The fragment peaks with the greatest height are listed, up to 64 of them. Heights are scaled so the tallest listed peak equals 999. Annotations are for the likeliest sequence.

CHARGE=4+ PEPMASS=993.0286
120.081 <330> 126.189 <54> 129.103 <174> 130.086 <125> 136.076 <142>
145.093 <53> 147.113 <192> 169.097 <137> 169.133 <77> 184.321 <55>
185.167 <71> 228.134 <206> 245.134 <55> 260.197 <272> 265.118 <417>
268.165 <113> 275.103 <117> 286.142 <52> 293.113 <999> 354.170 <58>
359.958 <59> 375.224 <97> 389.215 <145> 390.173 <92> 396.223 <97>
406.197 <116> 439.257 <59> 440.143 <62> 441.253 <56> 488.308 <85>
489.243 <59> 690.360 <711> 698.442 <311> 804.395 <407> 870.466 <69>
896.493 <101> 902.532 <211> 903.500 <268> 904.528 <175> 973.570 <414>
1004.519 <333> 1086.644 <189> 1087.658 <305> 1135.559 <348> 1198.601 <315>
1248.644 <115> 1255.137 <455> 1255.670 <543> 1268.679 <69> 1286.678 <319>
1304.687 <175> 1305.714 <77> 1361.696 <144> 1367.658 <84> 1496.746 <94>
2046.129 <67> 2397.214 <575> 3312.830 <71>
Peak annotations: 690.360 = y7, 2397.214 = y22-H2O, 1255.137 = b23 2+, 804.395 = y8, 1135.559 = y11, 1004.519 = y10, 120.081 = imm. F, 1198.601 = b22 2+, 228.134 = b3, 147.113 = y1, 1304.687 = b24 2+, 129.103 = y1-H2O, 389.215 = y4, 130.086 = y1-NH3, 1248.644 = y12
Possible identities:
1. AGVVLNPHTPVQVIEHVFDDLDLVLLMTVNPGFGGQK 0.90
Modified residues: none; Monoisotopic mass: 3968.0870 Da; Precursor error: -0.4 ppm; Intensity explained: 40%; Backbone bonds with an ion: 11 of 36; Measured neutral mass: 3968.085 Da; Order not fixed by the main ion series: A1-V3, V4-D22, T28-V29, P31-F33, G34-Q36

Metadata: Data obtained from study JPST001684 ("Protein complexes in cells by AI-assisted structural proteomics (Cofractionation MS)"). Sample from Bacillus subtilis subsp. subtilis str. 168. The sample: strain: 168. Proteins were proteolysed with trypsin. Which instrument? Q Exactive.